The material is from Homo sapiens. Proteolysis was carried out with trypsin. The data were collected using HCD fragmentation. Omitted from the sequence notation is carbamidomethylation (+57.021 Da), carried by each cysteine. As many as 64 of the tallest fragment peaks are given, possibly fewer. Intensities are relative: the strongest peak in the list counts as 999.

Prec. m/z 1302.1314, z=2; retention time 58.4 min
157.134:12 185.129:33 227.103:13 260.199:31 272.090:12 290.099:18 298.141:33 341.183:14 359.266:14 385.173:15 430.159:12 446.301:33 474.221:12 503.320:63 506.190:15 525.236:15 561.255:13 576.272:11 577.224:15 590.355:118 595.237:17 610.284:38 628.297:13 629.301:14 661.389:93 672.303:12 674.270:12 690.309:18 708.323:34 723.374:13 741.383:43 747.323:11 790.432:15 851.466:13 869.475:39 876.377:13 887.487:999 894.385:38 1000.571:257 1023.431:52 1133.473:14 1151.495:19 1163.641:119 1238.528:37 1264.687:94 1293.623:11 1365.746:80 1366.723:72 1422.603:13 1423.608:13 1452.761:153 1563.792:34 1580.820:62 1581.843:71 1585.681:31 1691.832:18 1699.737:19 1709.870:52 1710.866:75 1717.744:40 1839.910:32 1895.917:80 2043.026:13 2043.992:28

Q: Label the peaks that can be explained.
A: y2+ +LK 260.199; y3+ +V 359.266; y4+ +S 446.301; y5+ +G 503.320; y6+ +S 590.355; y7+ +A 661.389; y8+ +E 790.432; y9+ +P 887.487; y10+ +L 1000.571; y11+ +Y 1163.641; y12+ +T 1264.687; y13+ +T 1365.746; y14+ +S 1452.761; y15+ +Q 1580.820; y16+ +E 1709.870; y18+ +GE 1895.917; y19+ +F 2043.026; b2+ +AL 185.129; b5+ +SSD 474.221; b6+ +S 561.255; b7+ +F 708.323; b9+ +GE 894.385; b10+ +E 1023.431; b11+ +Q 1151.495; b12+ +S 1238.528; y9-H2O+ 869.475; y15-NH3+ 1563.792; y16-H2O+ 1691.832; b4-H2O+ 341.183; b7-H2O+ 690.309; b8-H2O+ 747.323; b9-H2O+ 876.377; b11-H2O+ 1133.473; b14-H2O+ 1422.603; b14-NH3+ 1423.608; b15-H2O+ 1585.681; b16-NH3+ 1699.737; a2+ 157.134; parent-NH3++ 1293.623; PE internal 227.103; SSD-H2O internal 272.090; SSD internal 290.099; PEA internal 298.141; PEAS internal 385.173; y16+ isotope 1710.866

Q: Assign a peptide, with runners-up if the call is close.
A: ALSSDSFGEEQSTTYLPEASGSVLK - 0.99